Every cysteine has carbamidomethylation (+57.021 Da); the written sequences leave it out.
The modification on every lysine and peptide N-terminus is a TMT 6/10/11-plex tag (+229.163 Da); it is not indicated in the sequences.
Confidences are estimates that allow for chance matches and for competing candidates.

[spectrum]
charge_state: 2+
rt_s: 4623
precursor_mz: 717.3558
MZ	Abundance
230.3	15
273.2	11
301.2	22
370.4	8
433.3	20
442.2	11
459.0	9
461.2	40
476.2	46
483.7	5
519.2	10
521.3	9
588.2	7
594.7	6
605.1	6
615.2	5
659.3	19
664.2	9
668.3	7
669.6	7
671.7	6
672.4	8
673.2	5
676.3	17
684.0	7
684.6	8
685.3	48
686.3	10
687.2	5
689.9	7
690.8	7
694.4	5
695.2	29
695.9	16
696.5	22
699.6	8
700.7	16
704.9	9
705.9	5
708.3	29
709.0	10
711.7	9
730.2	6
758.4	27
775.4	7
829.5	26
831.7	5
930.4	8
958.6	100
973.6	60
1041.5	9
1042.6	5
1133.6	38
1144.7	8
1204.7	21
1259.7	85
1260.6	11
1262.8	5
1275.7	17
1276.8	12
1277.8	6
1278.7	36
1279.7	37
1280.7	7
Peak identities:
476.2,y3 +WDR
676.3,y5 +AE
775.4,y6 +V
973.6,y8 +PT
1133.6,y9 +C
301.2,b1 +A
461.2,b2 +C
758.4,b5 +PTV
829.5,b6 +A
958.6,b7 +E
1144.7,b8 +W
1259.7,b9 +D
588.2,y4-NH3
273.2,a1
433.3,a2
659.3,b4 or y5-NH3
708.3,parent-H2O++
1260.6,b9 13C
Interpretation: ACPTVAEWDR
Confidence: very strong
Close rivals: none
Formula: C59[13C]4H97N16[15N]O19S
Calculated mass: 1432.6972 Da
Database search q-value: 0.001
Specificity: one end was not made by the enzyme

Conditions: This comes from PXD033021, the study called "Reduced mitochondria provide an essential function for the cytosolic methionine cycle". This sample is of Paratrimastix pyriformis origin. Sample details: material: cells; tmt channels: differential centrifugation subcellular fractions (LOPIT). Peptides were generated by digestion with trypsin. Mass spectrometer Orbitrap Fusion, fragmentation CID. Low-resolution MS/MS; allow 0.5 m/z on fragment masses.